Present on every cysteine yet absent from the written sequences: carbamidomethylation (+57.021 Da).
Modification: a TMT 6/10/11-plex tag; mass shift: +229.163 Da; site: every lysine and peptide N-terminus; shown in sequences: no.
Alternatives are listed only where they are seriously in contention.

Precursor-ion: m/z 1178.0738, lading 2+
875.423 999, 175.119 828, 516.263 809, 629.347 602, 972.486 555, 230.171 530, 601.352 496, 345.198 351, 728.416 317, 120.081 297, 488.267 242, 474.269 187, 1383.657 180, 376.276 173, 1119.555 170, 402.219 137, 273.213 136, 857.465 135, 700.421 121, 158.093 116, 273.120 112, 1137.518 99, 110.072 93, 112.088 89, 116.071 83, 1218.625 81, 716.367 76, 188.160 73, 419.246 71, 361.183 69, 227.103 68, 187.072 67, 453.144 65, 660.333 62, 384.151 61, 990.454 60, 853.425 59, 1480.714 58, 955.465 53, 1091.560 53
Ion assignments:
112.088  immonium R-NH3
120.081  immonium F
158.093  y1-NH3
175.119  y1
187.072  int GE
230.171  tag ion
273.120  y2-NH3
345.198  b1
361.183  y3
402.219  b2
474.269  y4
488.267  a3
516.263  b3
601.352  a4
629.347  b4
660.333  y6
700.421  a5
728.416  b5
857.465  b6
875.423  y9
955.465  b7-NH3
972.486  b7
990.454  y10
1091.560  a8
1119.555  b8
1137.518  y11
1218.625  b9
1383.657  y13
1480.714  b11
Putative peptide: DGNLVEDFVFDGGTGEIADR
Reliability: high, 99%
Not ruled out: none found
Modifications: only the fixed ones; Elemental formula: C99[13C]4H156N25[15N]O37

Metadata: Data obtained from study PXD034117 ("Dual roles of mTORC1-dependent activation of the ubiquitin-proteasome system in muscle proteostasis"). The sample material stems from Mus musculus. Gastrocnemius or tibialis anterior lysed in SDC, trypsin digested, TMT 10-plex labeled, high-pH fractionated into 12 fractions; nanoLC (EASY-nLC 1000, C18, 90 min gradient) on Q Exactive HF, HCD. The sample: material: skeletal muscle. The proteins underwent trypsin digestion. The instrument used was Q Exactive HF.